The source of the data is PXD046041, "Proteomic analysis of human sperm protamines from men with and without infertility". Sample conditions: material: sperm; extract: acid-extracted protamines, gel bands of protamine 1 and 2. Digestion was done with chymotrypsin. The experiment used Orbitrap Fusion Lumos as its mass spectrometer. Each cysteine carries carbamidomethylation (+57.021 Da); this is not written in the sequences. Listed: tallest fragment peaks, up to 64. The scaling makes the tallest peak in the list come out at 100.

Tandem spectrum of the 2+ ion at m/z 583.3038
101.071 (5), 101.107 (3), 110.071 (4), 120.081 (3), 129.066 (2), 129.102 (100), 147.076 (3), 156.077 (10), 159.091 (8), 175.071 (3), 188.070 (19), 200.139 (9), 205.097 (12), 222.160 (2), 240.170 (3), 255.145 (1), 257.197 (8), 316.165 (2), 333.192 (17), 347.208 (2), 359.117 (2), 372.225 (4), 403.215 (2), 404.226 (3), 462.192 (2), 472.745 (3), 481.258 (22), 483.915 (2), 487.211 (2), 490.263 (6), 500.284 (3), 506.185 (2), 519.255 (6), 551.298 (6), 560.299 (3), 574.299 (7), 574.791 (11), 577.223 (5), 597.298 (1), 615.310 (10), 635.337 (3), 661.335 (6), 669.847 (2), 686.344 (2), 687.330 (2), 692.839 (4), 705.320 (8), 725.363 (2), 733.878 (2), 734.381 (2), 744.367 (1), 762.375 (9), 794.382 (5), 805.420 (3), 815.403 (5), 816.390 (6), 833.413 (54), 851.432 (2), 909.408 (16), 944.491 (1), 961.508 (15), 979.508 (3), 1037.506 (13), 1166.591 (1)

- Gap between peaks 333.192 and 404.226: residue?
  The spacing of 71.034 matches alanine (A), whose residue mass is 71.037.

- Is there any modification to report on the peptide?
  None.

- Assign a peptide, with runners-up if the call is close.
  KKDGADFAKW (prob. 99%)

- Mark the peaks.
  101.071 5 int GA-CO
101.107 3 a1
110.071 4 unknown
120.081 3 Imm-F
129.066 2 int GA
129.102 100 unknown
147.076 3 unknown
156.077 10 unknown
159.091 8 Imm-W
175.071 3 unknown
188.070 19 unknown
200.139 9 int AK
205.097 12 y1
222.160 2 unknown
240.170 3 b2-NH3
255.145 1 unknown
257.197 8 b2
316.165 2 y2-NH3
333.192 17 y2
347.208 2 int FAK
359.117 2 int DGAD
372.225 4 b3
403.215 2 unknown
404.226 3 y3
462.192 2 unknown
472.745 3 b9-NH3²⁺
481.258 22 b9²⁺
483.915 2 unknown
487.211 2 unknown
490.263 6 unknown
500.284 3 b5
506.185 2 unknown
519.255 6 y9²⁺
551.298 6 y4
560.299 3 unknown
574.299 7 prec-H2O²⁺
574.791 11 prec-NH3²⁺
577.223 5 unknown
597.298 1 b6-H2O
615.310 10 b6
635.337 3 unknown
661.335 6 unknown
669.847 2 unknown
686.344 2 unknown
687.330 2 unknown
692.839 4 unknown
705.320 8 unknown
725.363 2 unknown
733.878 2 unknown
734.381 2 a7
744.367 1 b7-H2O
762.375 9 b7
794.382 5 y7
805.420 3 a8
815.403 5 b8-H2O
816.390 6 b8-NH3
833.413 54 b8
851.432 2 unknown
909.408 16 y8
944.491 1 b9-NH3
961.508 15 b9
979.508 3 unknown
1037.506 13 y9
1166.591 1 unknown